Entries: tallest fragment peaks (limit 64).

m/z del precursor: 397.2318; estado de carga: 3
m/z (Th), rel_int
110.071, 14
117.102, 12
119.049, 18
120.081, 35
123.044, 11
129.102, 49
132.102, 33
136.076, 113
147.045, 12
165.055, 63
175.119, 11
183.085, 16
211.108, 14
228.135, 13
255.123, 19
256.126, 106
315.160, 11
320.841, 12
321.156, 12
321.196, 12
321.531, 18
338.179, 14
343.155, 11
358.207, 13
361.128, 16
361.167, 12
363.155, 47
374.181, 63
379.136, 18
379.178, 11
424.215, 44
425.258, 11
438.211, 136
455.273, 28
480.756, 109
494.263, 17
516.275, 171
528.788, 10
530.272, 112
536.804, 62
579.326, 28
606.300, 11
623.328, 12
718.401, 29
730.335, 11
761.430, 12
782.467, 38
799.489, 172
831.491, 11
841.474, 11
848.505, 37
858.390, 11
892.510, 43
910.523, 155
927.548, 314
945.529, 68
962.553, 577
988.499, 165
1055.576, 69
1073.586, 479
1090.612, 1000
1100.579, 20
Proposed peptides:
#1 VQNLRQLRY - almost certain
Mods: none | Elemental formula: C52H88N18O14 | Error: +0.7 ppm | Explained intensity: 50% | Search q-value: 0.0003 | Species: Homo sapiens | Precursor neutral mass: 1188.674 Da | Order taken from the database: L4-R5, Q6-L7, R8-Y9
Peak labels: immonium Y = 136.076, b2-17 = 211.108, b2 = 228.135, y2-17 = 321.156, y2 = 338.179, y4 = 579.326, y5-17 = 718.401, y6-17 = 831.491, y6 = 848.505, y7-17 = 945.529, y7 = 962.553, y8-17 = 1073.586, y8 = 1090.612

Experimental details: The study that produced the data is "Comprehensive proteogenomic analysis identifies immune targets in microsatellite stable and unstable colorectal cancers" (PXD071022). Source organism: Homo sapiens. Experimental condition: material: primary tumor tissue (colon); clinical group: colorectal adenocarcinoma; extract: HLA class I peptides (W6/32 immunoprecipitation). No digest: the peptides were measured without adding a protease. Measured on Orbitrap Ascend.